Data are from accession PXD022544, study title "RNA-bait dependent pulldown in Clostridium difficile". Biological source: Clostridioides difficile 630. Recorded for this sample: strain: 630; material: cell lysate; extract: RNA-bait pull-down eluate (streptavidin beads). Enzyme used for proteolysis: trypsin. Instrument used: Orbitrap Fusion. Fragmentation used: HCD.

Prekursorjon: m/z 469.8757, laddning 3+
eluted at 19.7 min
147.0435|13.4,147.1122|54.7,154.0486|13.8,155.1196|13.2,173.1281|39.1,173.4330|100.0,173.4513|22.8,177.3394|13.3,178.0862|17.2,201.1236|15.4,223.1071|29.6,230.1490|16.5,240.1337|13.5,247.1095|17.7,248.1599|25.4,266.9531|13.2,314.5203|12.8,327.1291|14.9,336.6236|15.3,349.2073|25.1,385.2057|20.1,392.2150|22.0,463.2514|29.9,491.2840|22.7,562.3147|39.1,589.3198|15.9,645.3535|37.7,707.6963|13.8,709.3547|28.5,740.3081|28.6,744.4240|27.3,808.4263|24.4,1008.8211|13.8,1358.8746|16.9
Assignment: YSDSM[Oxidation]VM[Oxidation]VNTTK
Certainty: 99%
Lower-ranked matches: -
Molecular formula: C57H94N14O23S2
Explained intensity: 41%
Protein's organism: Clostridioides difficile
Precursor neutral mass: 1406.605 Da
Order not shown by the fragments: Y1-M5
Interpreted peaks: {"147.1122": "y(1)", "562.3147": "y(5)", "645.3535": "y(6)-CH4SO", "463.2514": "y(4)", "223.1071": "a(2)", "709.3547": "y(6)", "744.4240": "y(7)-CH4SO", "248.1599": "y(2)", "349.2073": "y(3)", "808.4263": "y(7)", "230.1490": "y(2)-H2O"}